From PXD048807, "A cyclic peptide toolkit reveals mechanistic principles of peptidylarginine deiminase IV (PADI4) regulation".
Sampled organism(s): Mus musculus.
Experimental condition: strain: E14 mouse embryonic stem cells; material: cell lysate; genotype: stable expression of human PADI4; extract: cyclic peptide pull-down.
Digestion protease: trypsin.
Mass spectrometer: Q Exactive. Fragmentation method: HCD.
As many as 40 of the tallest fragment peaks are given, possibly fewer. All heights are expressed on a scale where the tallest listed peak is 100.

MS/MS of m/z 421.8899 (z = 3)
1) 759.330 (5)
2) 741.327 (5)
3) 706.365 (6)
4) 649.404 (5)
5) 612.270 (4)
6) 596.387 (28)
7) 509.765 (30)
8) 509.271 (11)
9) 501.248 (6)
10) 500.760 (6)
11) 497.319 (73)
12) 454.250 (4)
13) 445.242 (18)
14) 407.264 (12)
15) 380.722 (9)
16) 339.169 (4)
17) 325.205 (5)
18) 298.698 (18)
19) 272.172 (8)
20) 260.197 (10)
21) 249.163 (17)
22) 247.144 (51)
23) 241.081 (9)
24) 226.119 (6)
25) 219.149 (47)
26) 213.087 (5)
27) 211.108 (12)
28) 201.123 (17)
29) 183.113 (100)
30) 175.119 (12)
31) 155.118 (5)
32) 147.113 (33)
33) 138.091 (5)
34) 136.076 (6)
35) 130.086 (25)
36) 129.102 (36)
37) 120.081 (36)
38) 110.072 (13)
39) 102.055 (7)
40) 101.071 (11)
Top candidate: EVQEENKFLK
Conf.: 0.99
Formula: C56H90N14O19; Calculated monoisotopic mass: 1262.6507 Da; Share of listed intensity explained: 39%; Bond coverage: 5 of 9; Order taken from the database: E1-Q3, N6-K7
Fragment assignments: Q immonium (101.071), a1 (102.055), F immonium (120.081), y1-H2O (129.102), y1-NH3 (130.086), y1 (147.113), a2 (201.123), b2-H2O (211.108), y2 (260.197), y5++ (325.205), b3-H2O (339.169), y6-H2O++ (380.722), y3 (407.264), y7-H2O++ (445.242), y7++ (454.250), y8-H2O++ (509.271), y8-NH3++ (509.765), y5 (649.404)